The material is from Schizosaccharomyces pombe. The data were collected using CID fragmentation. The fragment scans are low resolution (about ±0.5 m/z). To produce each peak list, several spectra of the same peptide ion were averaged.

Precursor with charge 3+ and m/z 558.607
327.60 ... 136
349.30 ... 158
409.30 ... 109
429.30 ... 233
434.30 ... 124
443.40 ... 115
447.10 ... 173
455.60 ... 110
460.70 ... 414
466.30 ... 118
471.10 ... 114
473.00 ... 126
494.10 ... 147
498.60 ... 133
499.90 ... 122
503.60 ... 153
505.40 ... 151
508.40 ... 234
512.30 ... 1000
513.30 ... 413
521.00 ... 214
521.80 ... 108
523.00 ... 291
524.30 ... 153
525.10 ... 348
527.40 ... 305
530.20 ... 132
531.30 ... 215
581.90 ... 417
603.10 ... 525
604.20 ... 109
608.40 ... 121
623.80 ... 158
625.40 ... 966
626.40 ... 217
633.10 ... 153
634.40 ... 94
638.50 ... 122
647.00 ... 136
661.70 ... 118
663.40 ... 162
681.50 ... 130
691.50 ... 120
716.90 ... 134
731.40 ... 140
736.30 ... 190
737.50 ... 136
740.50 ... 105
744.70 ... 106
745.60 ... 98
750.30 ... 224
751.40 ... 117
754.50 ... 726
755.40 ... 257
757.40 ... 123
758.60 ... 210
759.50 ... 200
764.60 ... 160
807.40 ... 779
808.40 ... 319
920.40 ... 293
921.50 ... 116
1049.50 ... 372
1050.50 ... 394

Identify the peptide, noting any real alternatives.
NPDYIFGLELYDSK
Assignment confidence: confident, 99%

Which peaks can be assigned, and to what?
349.30 y3, 512.30 y4, 625.40 y5, 754.50 y6, 434.30 y7++, 603.10 b5, 750.30 b6, 807.40 b7, 920.40 b8, 460.70 b8++, 1049.50 b9, 525.10 b9++, 581.90 b10++, 663.40 b11++, 764.60 b13++, 513.30 y4 iso1, 604.20 b5 iso1, 626.40 y5 iso1, 751.40 b6 iso1, 755.40 y6 iso1, 808.40 b7 iso1, 921.50 b8 iso1

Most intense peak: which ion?
The signal at m/z 512.30 is annotated y4: the last 4 residues (YDSK), charge 1+.

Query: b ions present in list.
b5, b6, b7, b8, b9, b10, b11 and b13.